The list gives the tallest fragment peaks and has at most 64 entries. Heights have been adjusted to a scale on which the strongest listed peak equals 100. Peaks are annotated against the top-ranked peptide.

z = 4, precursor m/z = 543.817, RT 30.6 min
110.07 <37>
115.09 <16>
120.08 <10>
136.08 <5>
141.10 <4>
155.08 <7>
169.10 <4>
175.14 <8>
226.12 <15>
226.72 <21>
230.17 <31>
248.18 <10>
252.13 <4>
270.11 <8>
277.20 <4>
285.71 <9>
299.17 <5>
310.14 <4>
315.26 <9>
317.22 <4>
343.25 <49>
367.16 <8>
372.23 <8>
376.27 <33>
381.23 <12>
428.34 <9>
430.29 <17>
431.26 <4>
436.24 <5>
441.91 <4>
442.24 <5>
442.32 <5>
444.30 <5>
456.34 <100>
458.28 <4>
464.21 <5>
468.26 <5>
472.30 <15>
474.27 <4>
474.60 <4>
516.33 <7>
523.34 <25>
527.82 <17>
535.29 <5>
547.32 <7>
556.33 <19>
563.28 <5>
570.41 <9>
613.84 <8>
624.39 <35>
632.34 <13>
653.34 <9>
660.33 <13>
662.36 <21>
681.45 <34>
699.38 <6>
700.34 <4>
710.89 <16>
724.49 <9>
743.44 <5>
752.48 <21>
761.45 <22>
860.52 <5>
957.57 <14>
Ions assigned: 376.27 = y(1), 523.34 = y(2), 624.39 = y(3), 761.45 = y(4), 381.23 = y(4)(2+), 860.52 = y(5), 957.57 = y(6), 527.82 = y(7)(2+), 556.33 = y(8)(2+), 613.84 = y(9)(2+), 662.36 = y(10)(2+), 441.91 = y(10)(3+), 710.89 = y(11)(2+), 474.27 = y(11)(3+), 343.25 = b(1), 456.34 = b(2), 681.45 = b(4), 752.48 = b(5), 743.44 = y(4)-H2O, 372.23 = y(4)-H2O(2+), 547.32 = y(8)-H2O(2+), 315.26 = a(1), 428.34 = a(2), 724.49 = a(5), 141.10 = int AP-CO, 155.08 = int GP, 169.10 = int AP, 226.12 = int PQ, 252.13 = int GPP, 270.11 = int PDG, 310.14 = int PPD, 367.16 = int PPDG, 464.21 = int PPDGP, 563.28 = int PDGPPV, 110.07 = imm H, 120.08 = imm F, 230.17 = intact tag, 442.24 = y(10)(3+) 13C, 474.60 = y(11)(3+) 13C
Hits:
#1 (tmt)-LIPQAPPDGPPVHTFK(tmt) (confidence 99%)
PTMs: a TMT 6/10/11-plex tag on the N-terminus and a TMT 6/10/11-plex tag on K16
Elemental formula: C97[13C]8H164N22[15N]2O25
Theoretical neutral mass: 2171.2509 Da
Bond coverage: 14 of 15
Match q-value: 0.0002
Precursor neutral mass: 2171.239 Da
Order not fixed by the main ion series: P3-Q4

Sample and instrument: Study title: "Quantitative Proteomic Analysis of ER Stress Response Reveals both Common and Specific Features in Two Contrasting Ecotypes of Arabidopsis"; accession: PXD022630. Taxonomy: Arabidopsis thaliana. Sample conditions: material: whole seedlings. Proteolysis was carried out with trypsin. The fragmentation method was HCD, and the measurements were made on Q Exactive.